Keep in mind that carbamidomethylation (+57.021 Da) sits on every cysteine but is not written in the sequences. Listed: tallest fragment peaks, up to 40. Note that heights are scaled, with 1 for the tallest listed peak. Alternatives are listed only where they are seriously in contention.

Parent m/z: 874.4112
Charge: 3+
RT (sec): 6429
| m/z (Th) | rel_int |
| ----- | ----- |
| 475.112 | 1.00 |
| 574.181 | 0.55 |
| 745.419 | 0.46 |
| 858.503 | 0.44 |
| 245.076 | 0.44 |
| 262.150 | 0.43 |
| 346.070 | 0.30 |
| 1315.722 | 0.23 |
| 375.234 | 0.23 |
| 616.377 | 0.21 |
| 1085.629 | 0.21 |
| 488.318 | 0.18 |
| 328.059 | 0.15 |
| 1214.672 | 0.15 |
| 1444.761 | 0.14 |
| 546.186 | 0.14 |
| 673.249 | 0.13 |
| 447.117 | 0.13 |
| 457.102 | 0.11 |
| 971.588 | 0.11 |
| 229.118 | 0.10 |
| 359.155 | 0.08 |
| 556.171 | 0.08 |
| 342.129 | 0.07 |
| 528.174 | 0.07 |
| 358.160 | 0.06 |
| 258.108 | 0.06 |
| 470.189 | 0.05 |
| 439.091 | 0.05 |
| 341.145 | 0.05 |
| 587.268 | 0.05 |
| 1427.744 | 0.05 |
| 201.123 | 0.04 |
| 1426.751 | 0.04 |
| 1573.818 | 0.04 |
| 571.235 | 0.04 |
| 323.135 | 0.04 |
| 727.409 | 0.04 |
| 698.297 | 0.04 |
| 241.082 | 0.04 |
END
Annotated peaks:
  262.150 y2
  375.234 y3
  488.318 y4
  616.377 y5
  745.419 y6
  858.503 y7
  971.588 y8
  1085.629 y9
  1214.672 y10
  1315.722 y11
  1444.761 y12
  727.409 y6-H2O
  1426.751 y12-H2O
  1427.744 y12-NH3
  201.123 int. IS
  229.118 int. EV
  245.076 int. DE
  258.108 int. QE
  341.145 int. ETQ-H2O
  358.160 int. VEE
  359.155 int. ETQ
Match: CSDEVVEETQETENLLEQLISR (confidence 99%)
Mods: only the fixed ones | Molecular formula: C107H177N29O45S | Theoretical neutral mass: 2620.2174 Da | Error: -2.1 ppm | Share of listed intensity explained: 55% | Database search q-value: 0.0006 | Precursor neutral mass: 2620.212 Da | Stretches of unproven order: C1-Q10, S21-R22

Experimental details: The sample originates from Capra hircus. Experimental condition: material: rumen fluid. The digesting enzyme was trypsin. For these measurements the instrument was Q Exactive HF.